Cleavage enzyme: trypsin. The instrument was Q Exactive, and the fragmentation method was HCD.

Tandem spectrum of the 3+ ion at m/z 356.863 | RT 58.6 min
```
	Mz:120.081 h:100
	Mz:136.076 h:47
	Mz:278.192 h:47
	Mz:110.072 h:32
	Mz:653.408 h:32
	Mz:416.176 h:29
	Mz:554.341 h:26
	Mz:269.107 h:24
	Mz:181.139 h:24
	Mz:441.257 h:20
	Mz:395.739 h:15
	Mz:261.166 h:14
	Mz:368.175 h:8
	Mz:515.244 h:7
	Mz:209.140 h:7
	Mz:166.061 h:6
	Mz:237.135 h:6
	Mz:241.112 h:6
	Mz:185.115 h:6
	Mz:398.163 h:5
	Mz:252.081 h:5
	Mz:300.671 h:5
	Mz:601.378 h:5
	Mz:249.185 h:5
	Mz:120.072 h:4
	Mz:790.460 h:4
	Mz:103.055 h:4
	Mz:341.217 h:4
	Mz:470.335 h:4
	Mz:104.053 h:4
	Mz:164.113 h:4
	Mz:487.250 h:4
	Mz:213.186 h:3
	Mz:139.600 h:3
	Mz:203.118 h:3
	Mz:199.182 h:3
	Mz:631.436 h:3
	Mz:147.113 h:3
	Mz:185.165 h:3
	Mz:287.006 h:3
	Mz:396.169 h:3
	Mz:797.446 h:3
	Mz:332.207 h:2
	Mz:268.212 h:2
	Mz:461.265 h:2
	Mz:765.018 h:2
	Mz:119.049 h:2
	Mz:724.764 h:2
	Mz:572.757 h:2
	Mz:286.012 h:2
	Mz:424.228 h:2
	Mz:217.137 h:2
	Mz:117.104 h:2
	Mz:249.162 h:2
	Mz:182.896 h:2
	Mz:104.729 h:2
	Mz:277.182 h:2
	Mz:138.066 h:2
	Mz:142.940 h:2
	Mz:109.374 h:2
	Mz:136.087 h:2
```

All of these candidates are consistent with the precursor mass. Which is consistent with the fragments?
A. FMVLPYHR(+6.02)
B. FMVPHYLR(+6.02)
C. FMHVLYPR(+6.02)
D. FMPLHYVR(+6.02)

C: FMHVLYPR(+6.02). Matched b and y ions by option: 4 for A, 4 for B, 11 for C and 4 for D.

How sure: confident, 99%
Identified fragments:
- 104.053: imm(M)
- 110.072: imm(H)
- 120.081: imm(F)
- 136.076: imm(Y)
- 139.600: y2++
- 164.113: y1-NH3+
- 181.139: y1+
- 209.140: internal HV-CO
- 237.135: internal HV
- 241.112: internal MH-CO
- 261.166: y2-NH3+
- 269.107: internal MH
- 278.192: y2+
- 368.175: internal MHV
- 395.739: y6++
- 398.163: b3-H2O+
- 416.176: b3+
- 424.228: y3-NH3+
- 441.257: y3+
- 461.265: y7++
- 487.250: a4+
- 515.244: b4+
- 554.341: y4+
- 653.408: y5+
- 790.460: y6+